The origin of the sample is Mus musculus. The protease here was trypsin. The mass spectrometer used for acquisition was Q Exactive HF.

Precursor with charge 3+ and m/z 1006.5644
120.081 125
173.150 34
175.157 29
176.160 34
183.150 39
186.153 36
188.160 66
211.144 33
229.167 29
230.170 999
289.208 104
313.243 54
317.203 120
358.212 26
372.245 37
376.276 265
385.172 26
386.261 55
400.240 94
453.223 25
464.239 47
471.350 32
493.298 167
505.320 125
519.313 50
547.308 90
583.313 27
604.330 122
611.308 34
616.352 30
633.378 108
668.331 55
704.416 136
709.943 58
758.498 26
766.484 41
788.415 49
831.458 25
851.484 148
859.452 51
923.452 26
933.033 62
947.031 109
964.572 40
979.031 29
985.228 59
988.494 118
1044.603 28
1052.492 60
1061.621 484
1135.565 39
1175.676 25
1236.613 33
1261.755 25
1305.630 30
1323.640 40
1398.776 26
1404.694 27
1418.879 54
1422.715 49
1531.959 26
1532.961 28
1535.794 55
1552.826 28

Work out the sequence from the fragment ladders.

Precursor at m/z 1006.5644 and 3+, hence neutral mass 3016.671 Da.

y ions: C-terminus first, starting mass water plus a proton (19.018):
y1 376.276: +357.258 = K(+229.16)
y2 505.320: +129.044 = E
y3 633.378: +128.058 = Q
y4 704.416: +71.038 = A
y5 851.484: +147.068 = F
y6 964.572: +113.088 = L/I
y7 1061.621: +97.049 = P
y8 1418.879: +357.258 = K(+229.16)
y9 1531.959: +113.080 = L/I
Final y -> MH+: 1485.72 = a gap that this step does not resolve

Beginning at a proton (1.007), read the b ions from the N-terminus:
b1 317.203: +316.196 = S with the terminal +229.16
b2 464.239: +147.036 = M(+15.99)
b3 611.308: +147.069 = F
b4 668.331: +57.023 = G
b 923.452: +255.121 = a gap that this step does not resolve
b 1052.492: +129.040 = E

From b 1052.492, y 1531.959 and the neutral mass: 434.23 = a gap that this step does not resolve

Putting the steps together: (+229.16)-SM(+15.99)FG{255.121}E{434.23}LK(+229.16)PLFAQEK(+229.16). This is not a full sequence. I and L are not distinguished.

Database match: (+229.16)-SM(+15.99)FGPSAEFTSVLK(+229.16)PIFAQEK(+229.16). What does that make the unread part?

- PSA: calculated 255.122, observed 255.121
- FTSV: calculated 434.217, observed 434.23
Calculated mass 3016.655 Da; observed 3016.671 Da.

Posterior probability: 99%
Ions assigned:
230.170: intact tag
1061.621: y7
376.276: y1
851.484: y5
704.416: y4
120.081: imm F
505.320: y2
604.330: b4-CH4SO
317.203: b1
988.494: b8-CH4SO
633.378: y3
289.208: a1
400.240: b2-CH4SO
547.308: b3-CH4SO
1052.492: b8
985.228: parent-CH4SO³⁺
709.943: y8²⁺
668.331: b4
1535.794: b13-CH4SO
1418.879: y8
859.452: b7-CH4SO
788.415: b6-CH4SO
1422.715: b12-CH4SO
464.239: b2
766.484: y9²⁺
964.572: y6
1323.640: b11-CH4SO
1135.565: b9-CH4SO
183.150: internal PI-CO
611.308: b3
1236.613: b10-CH4SO
211.144: internal PI
471.350: internal LK(+229.16)
616.352: y3-NH3
979.031: b14²⁺
1532.961: y9 13C
1044.603: y7-NH3
583.313: a3
923.452: b7
358.212: internal PIF
1531.959: y9
385.172: internal PSAE
1175.676: y17²⁺